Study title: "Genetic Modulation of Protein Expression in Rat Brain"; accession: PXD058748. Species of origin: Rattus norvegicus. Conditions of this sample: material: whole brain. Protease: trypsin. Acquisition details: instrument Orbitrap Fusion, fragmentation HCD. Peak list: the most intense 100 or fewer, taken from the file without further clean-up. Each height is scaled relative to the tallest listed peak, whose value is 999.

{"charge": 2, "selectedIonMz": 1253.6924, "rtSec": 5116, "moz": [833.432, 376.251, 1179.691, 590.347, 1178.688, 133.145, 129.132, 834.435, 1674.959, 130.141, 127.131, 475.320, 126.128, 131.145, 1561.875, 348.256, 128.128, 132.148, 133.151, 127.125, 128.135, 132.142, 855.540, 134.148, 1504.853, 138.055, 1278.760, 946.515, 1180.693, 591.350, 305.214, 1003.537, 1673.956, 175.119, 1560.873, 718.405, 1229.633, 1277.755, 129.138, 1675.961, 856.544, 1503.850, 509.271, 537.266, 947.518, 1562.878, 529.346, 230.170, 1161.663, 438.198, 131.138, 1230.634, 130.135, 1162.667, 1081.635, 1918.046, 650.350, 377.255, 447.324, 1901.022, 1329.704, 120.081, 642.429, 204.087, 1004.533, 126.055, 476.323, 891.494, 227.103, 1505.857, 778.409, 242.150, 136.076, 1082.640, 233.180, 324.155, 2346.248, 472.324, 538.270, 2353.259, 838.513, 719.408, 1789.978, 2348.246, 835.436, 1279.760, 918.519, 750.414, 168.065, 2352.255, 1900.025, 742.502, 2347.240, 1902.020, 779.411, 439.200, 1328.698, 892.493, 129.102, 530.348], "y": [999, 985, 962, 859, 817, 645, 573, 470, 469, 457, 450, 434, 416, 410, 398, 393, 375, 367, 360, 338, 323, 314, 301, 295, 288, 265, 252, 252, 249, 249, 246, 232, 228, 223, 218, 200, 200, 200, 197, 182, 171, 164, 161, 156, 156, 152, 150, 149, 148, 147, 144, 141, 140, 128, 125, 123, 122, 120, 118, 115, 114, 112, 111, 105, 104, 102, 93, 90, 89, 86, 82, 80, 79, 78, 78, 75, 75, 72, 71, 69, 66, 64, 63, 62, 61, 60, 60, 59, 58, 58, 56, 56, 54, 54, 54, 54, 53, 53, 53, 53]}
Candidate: [+304.2071]-AVDQDLGPEVPPENVLGALLR [near certain, 99%]
Mass error: -2.4 ppm
Share of listed intensity explained: 87%
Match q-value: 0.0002
Source protein: ProSAAS (Pcsk1n, Q9QXU9)
Protein positions: 221-241
Ion assignments:
reporter: 126.128
reporter: 127.125
reporter: 127.131
reporter: 128.128
reporter: 128.135
reporter: 129.132
reporter: 129.138
reporter: 130.135
reporter: 130.141
reporter: 131.138
reporter: 131.145
reporter: 132.142
reporter: 132.148
reporter: 133.145
reporter: 133.151
reporter: 134.148
y1: 175.119
int(PE): 227.103
int(LGA): 242.150
intact tag: 305.214
int(PPE): 324.155
a1: 348.256
b1: 376.251
b1 isotope: 377.255
int(PPEN): 438.198
int(PPEN) isotope: 439.200
a2: 447.324
y4: 472.324
b2: 475.320
b2 isotope: 476.323
y5: 529.346
y5 isotope: 530.348
int(PPENV): 537.266
int(PPENV) isotope: 538.270
b3: 590.347
b3 isotope: 591.350
y6: 642.429
int(PPENVL): 650.350
b4: 718.405
b4 isotope: 719.408
b5: 833.432
b5 isotope: 834.435
b5 2nd isotope: 835.436
y8-NH3: 838.513
y8: 855.540
y8 isotope: 856.544
a6: 918.519
b6: 946.515
b6 isotope: 947.518
b7: 1003.537
b7 isotope: 1004.533
y10: 1081.635
y10 isotope: 1082.640
y11-NH3: 1161.663
y11-NH3 isotope: 1162.667
y11: 1178.688
y11 isotope: 1179.691
y11 2nd isotope: 1180.693
b9: 1229.633
b9 isotope: 1230.634
y12: 1277.755
y12 isotope: 1278.760
y12 2nd isotope: 1279.760
b10: 1328.698
y14: 1503.850
y14 isotope: 1504.853
y14 2nd isotope: 1505.857
y15: 1560.873
y15 isotope: 1561.875
y15 2nd isotope: 1562.878
y16: 1673.956
y18-NH3: 1900.025
y18-NH3 isotope: 1901.022
y18-NH3 2nd isotope: 1902.020